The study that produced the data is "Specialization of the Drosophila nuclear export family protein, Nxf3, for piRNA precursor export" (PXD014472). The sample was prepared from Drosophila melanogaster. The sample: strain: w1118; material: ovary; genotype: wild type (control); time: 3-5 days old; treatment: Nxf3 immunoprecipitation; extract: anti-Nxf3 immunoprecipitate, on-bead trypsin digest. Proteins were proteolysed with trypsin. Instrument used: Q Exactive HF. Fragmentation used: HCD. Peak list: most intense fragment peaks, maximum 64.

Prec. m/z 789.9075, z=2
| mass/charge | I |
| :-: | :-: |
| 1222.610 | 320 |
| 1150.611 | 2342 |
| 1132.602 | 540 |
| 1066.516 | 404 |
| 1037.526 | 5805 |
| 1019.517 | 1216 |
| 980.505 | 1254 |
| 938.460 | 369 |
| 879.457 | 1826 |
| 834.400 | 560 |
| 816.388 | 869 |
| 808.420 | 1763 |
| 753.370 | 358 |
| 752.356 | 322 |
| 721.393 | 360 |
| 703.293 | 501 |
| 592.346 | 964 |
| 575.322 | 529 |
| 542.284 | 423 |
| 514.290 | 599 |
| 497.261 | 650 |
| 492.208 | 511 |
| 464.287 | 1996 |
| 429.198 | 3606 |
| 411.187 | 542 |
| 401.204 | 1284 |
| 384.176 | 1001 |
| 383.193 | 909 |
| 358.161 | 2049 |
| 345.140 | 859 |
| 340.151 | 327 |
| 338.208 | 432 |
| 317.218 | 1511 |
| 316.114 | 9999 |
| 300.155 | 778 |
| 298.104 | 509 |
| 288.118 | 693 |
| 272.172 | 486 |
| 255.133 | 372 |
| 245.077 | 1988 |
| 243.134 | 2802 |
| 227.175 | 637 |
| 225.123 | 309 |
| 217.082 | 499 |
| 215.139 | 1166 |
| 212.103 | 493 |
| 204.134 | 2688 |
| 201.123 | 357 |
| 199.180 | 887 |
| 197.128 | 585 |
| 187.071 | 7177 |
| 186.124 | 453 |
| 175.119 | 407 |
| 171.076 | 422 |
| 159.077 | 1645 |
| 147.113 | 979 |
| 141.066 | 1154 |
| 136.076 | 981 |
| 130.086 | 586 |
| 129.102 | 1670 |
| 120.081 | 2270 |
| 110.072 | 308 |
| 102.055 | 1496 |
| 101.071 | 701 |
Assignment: ADELLGTASEQFLGK - high, 99%
Modifications: none
Theoretical neutral mass: 1577.7937 Da
Intensity explained: 84%
Protein match: Flotillin-2 (Flo2, O61492)
Residues: 93-107
Taxon: Drosophila melanogaster
Assigned peaks: 101.071 imm(Q) | 102.055 imm(E) | 120.081 imm(F) | 129.102 y1-H2O+ | 130.086 y1-NH3+ | 147.113 y1+ | 159.077 a2+ | 186.124 y2-H2O+ | 187.071 b2+ | 199.180 int. LL-CO | 204.134 y2+ | 215.139 int. EL-CO | 217.082 int. SE | 225.123 int. EL-H2O | 227.175 int. LL | 243.134 int. EL | 245.077 int. DE | 288.118 a3+ | 298.104 b3-H2O+ | 316.114 b3+ | 317.218 y3+ | 340.151 int. DEL-H2O | 345.140 int. SEQ | 358.161 int. DEL | 401.204 a4+ | 411.187 b4-H2O+ | 429.198 b4+ | 464.287 y4+ | 492.208 int. SEQF | 514.290 a5+ | 542.284 b5+ | 575.322 y5-NH3+ | 592.346 y5+ | 721.393 y6+ | 808.420 y7+ | 879.457 y8+ | 980.505 y9+ | 1019.517 y10-H2O+ | 1037.526 y10+ | 1132.602 y11-H2O+ | 1150.611 y11+